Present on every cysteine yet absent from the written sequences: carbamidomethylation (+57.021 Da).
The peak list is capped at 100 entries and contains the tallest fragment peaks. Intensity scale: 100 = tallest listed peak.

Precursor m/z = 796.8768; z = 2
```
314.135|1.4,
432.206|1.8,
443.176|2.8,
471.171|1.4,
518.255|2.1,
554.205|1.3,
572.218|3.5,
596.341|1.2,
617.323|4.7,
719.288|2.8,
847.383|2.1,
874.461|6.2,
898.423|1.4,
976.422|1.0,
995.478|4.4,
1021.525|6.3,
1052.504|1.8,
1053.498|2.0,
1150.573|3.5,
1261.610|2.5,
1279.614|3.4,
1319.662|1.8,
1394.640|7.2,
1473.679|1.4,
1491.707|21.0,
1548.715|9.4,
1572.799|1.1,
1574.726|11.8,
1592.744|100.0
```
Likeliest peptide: TPDEEFKEVEVDR, probability 99%
Calculated mass: 1591.7366 Da | Error: +1.5 ppm | Bonds covered: 8 of 12 | From protein: Collagen alpha-1(XII) chain (Col12a1, Q60847) | Position in protein: 1602-1614 | Species: Mus musculus | Neutral mass: 1591.739 Da
Peak labels: 1592.744 [p], 1394.640 [y11], 1021.525 [y8], 874.461 [y7], 617.323 [y5], 1150.573 [y9], 572.218 [b5], 1279.614 [y10], 719.288 [b6], 443.176 [b4], 1261.610 [y10-H2O], 847.383 [b7], 518.255 [y4], 314.135 [b3], 471.171 [int PDEE], 1473.679 [y12-H2O], 554.205 [b5-H2O], 976.422 [b8]

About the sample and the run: The specimen is from Mus musculus. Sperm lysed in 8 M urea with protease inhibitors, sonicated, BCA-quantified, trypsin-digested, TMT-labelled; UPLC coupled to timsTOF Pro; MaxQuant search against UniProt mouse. Digest: trypsin. Spectra from timsTOF Pro. Where isotope peaks gave a fragment's charge, it was converted to its singly charged m/z.